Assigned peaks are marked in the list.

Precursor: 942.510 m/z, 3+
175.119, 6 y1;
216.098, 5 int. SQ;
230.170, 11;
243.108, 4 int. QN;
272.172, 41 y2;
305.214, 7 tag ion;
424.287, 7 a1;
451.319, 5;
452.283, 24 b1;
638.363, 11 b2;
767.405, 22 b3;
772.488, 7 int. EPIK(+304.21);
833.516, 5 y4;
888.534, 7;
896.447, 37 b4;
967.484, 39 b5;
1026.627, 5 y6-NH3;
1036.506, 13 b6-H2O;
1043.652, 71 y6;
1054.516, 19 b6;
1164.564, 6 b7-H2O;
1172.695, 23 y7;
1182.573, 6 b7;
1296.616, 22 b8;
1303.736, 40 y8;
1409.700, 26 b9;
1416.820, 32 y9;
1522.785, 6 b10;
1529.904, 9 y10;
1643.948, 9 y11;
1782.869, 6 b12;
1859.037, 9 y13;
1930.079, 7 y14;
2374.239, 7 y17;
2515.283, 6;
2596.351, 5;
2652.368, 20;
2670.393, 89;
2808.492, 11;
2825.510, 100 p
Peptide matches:
- (+304.21)-FWEEASQNLLMEPIK(+304.21)EPR	99%
PTMs: a TMTpro tag on the N-terminus and a TMTpro tag on K15
Molecular formula: C116[13C]14H203N27[15N]4O36S
Monoisotopic mass: 2824.5079 Da
Intensity explained: 80%
Bond coverage: 15 of 17
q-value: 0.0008
Protein's organism: Python bivittatus
Precursor neutral mass: 2824.508 Da

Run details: Sampled organism(s): Python bivittatus. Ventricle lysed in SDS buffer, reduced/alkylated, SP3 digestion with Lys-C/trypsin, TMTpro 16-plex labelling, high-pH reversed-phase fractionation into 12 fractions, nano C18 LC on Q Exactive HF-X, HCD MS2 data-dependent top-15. Sample details: material: heart ventricle tissue; mixed: pooled feeding timepoints (TMT multiplex). The enzyme used for digestion was trypsin. The measurements were made on Q Exactive HF-X. Where isotope peaks gave a fragment's charge, it was converted to its singly charged m/z.